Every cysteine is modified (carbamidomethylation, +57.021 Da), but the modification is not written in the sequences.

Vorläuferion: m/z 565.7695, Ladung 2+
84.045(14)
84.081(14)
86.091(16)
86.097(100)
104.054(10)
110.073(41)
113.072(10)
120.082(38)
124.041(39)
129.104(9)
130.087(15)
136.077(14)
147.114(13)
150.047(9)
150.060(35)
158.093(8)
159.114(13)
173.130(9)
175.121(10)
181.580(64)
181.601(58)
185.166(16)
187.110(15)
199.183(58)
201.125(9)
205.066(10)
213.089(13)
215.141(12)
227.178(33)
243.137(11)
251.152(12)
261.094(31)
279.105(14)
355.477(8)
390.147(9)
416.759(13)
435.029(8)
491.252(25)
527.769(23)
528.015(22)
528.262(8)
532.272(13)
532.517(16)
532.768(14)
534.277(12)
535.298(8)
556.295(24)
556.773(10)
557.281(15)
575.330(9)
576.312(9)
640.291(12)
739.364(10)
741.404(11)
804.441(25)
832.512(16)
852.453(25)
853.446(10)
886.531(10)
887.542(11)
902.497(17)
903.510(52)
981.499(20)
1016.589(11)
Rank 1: GM[+15.9949]NALHVLEM
Estimated confidence: 99%
Mods: oxidation on M2
Formula: C47H79N13O15S2
Theoretical neutral mass: 1129.5260 Da
Precursor mass error: -1.4 ppm
Intensity explained: 31%
Source protein: Asporin (ASPN, Q9BXN1)
Residues the ladder does not order: G1-M2, N3-A4, L5-H6
Peaks accounted for: 84.05 = immonium E-18 | 86.10 = immonium L/I | 104.05 = immonium M | 110.07 = immonium H | 150.06 = y1 | 205.07 = b2 | 261.09 = y2-18 | 279.11 = y2 | 390.15 = b4 | 491.25 = y4 | 528.26 = y9-18^2+ | 556.77 = precursor-18^2+ | 640.29 = b6 | 739.36 = b7 | 741.40 = y6 | 852.45 = b8 | 981.50 = b9

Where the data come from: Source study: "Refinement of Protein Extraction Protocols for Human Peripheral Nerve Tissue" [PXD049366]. The sample was obtained from Homo sapiens. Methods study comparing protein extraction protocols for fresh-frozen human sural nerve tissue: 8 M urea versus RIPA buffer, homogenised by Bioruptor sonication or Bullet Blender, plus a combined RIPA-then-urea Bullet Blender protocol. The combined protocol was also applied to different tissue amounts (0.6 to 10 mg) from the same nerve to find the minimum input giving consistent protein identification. The sample: material: sural nerve tissue, fresh frozen; extract: RIPA buffer then 8 M urea, Bullet Blender; dose: 4700 µg tissue. For digestion, trypsin was used. For these measurements the instrument was Orbitrap Eclipse and fragmentation was done by HCD.